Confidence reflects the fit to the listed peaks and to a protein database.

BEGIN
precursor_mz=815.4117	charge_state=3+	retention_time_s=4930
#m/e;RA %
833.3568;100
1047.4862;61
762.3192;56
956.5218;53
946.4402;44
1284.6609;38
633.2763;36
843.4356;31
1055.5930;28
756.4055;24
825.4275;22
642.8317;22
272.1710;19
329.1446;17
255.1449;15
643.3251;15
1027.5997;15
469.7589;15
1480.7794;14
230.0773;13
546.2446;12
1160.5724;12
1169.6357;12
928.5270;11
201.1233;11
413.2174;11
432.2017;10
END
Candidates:
1) [Acetyl]-MRDVVLSIVNDLTIAESNC[Carbamidomethyl]PR (near certain)
Modifications: acetylation on the N-terminus and carbamidomethylation on C19 | Formula: C102H174N30O35S2 | Calculated monoisotopic mass: 2443.2199 Da | Share of listed intensity explained: 100% | Cleavages seen: 15 of 20 | Precursor neutral mass: 2443.213 Da | Stretches of unproven order: M1-V5, P20-R21
Peaks accounted for: 201.1233: LS internal, 230.0773: ND internal, 255.1449: y2-NH3, 272.1710: y2, 329.1446: VND internal, 413.2174: b7-H2O 2+, 432.2017: y3, 469.7589: b8-H2O 2+, 546.2446: y4, 633.2763: y5, 642.8317: b11 2+, 643.3251: b5, 756.4055: b6, 762.3192: y6, 825.4275: b7-H2O, 833.3568: y7, 843.4356: b7, 928.5270: a8, 946.4402: y8, 956.5218: b8, 1027.5997: a9, 1047.4862: y9, 1055.5930: b9, 1160.5724: y10, 1169.6357: b10, 1284.6609: b11, 1480.7794: b13-H2O

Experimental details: Source species: Homo sapiens. The sample: clinical group: histologically normal; time: adult; material: testis; extract: SDS-PAGE gel protein fractionation; method: gel fractionation, LTQ Orbitrap Elite; fraction: 05. The digesting enzyme was trypsin. Dissociation method: HCD.